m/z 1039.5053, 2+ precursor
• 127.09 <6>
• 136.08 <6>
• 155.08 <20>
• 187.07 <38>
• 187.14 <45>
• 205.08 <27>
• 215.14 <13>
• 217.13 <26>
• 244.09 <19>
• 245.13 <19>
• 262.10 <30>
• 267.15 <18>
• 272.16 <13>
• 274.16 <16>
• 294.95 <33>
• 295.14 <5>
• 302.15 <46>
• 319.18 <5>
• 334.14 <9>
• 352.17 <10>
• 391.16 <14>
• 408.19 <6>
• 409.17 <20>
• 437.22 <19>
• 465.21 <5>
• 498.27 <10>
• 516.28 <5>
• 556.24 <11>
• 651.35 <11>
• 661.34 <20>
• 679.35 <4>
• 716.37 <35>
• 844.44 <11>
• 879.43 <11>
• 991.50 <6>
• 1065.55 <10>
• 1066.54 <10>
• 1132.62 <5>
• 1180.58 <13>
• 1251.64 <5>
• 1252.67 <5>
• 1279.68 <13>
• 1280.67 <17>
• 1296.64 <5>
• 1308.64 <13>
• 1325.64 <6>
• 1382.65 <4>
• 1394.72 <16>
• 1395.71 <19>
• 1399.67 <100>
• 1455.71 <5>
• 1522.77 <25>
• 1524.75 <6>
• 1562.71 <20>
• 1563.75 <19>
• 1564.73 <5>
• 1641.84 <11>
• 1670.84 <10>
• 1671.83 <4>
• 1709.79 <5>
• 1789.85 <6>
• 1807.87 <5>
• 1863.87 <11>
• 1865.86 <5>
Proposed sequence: TLGPFYPSRLFDQFFGEG
Estimated confidence: confident, 99%
Intensity explained: 74%
Bond coverage: 12 of 17
Protein: Alpha-crystallin A chain (CRYAA, P02489)
Protein positions: 13-30
Neutral mass: 2076.996 Da
Termini: one end was not made by the enzyme
Residues whose order the peaks leave open: T1-L2, P7-L10, E17-G18
Peaks accounted for:
205.08,y2+
262.10,y3+
409.17,y4+
556.24,y5+
1399.67,y12+
1562.71,y13+
1709.79,y14+
1863.87,y16+
215.14,b2+
272.16,b3+
516.28,b5+
679.35,b6+
1132.62,b10+
1279.68,b11+
1394.72,b12+
1522.77,b13+
187.07,y2-H2O+
244.09,y3-H2O+
391.16,y4-H2O+
1382.65,y12-NH3+
1789.85,y15-NH3+
498.27,b5-H2O+
661.34,b6-H2O+
187.14,a2+
651.35,a6+
127.09,internal GP-CO
155.08,internal GP
217.13,internal PF-CO
245.13,internal PF
267.15,internal FF-CO
295.14,internal FF
302.15,internal GPF
334.14,internal FGE
352.17,internal FFG
408.19,internal PFY
465.21,internal GPFY
716.37,internal PSRLFD
136.08,immonium Y
1395.71,b12+ M+1

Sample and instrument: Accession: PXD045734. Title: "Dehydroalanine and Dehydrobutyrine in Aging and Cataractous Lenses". Source organism: Homo sapiens. Experimental condition: material: lens fiber cells; extract: urea-insoluble fraction; lens region: inner nucleus. Cleaved with trypsin. Fragmentation: HCD; instrument: Q Exactive.